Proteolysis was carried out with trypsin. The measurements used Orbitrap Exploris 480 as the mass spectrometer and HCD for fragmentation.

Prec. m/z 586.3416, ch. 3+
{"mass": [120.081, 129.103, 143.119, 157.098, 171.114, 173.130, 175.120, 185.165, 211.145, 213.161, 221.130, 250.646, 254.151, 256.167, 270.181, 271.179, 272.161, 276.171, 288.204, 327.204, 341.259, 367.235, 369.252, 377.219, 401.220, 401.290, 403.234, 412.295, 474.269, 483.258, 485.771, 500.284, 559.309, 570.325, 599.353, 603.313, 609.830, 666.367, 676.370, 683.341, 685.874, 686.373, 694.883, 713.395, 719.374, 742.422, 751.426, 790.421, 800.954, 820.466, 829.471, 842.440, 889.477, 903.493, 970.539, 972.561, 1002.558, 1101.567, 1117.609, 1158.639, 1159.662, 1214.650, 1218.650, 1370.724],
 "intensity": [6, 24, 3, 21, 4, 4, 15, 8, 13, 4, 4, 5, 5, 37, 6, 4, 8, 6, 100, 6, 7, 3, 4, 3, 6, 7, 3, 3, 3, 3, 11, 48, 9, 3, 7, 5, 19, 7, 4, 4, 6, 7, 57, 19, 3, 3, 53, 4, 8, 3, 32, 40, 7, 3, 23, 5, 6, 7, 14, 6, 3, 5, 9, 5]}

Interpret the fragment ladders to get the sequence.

The precursor appears at m/z 586.3416 with charge 3+; its neutral mass is 1756.003 Da.

Start at 19.018 (water plus a proton) and follow the y series from the C-terminus:
y1 175.120: +156.102 = R
y2 288.204: +113.084 = L/I
y3 403.234: +115.030 = D
y4 500.284: +97.050 = P
y5 599.353: +99.069 = V
y6 713.395: +114.042 = N
y7 842.440: +129.045 = E
y8 970.539: +128.099 = K
y9 1117.609: +147.070 = F
y10 1218.650: +101.041 = T
From the last y ion up to MH+: 538.36 = an unresolved gap

With a proton (1.007) as the starting point, the b ladder from the N-terminus reads:
b ion 157.098: +156.091 = perhaps R, or G + V (order unknown)
b ion 256.167: +99.069 = V
b ion 369.252: +113.085 = L/I

Given the precursor mass, the b ion at 369.252 and the y ion at 1218.650 break bonds that are 170.12 apart: perhaps A + V, or G + L/I (order unknown)

Partial sequence: <156.091>VL<170.12>TFKENVPDLR. Leu and Ile weigh the same, so both are written L.

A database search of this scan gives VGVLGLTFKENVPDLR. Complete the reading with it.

VG weighs 156.090, for the gap of 156.091.
GL weighs 170.106, for the gap of 170.12.
Whole peptide: calculated 1755.988 Da, measured 1756.003.

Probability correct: 99%
Explained peaks: y1 175.120, y2 288.204, y3 403.234, y4 500.284, y4++ 250.646, y5 599.353, y6 713.395, y7 842.440, y8 970.539, y8++ 485.771, y9 1117.609, y9++ 559.309, y10 1218.650, y10++ 609.830, y11++ 666.367, y12++ 694.883, y13++ 751.426, y14++ 800.954, y15++ 829.471, b2 157.098, b3 256.167, b4 369.252, y2-NH3 271.179, y4-NH3 483.258, y12-H2O++ 685.874, y12-NH3++ 686.373, y13-H2O++ 742.422, y15-H2O++ 820.466, a2 129.103, a4 341.259, LG-CO internal 143.119, LG internal 171.114, VL-CO internal 185.165, VL internal 213.161, GLT-H2O internal 254.151, GVL internal 270.181, GLT internal 272.161, FK internal 276.171, GVLG internal 327.204, TFK internal 377.219, immonium F 120.081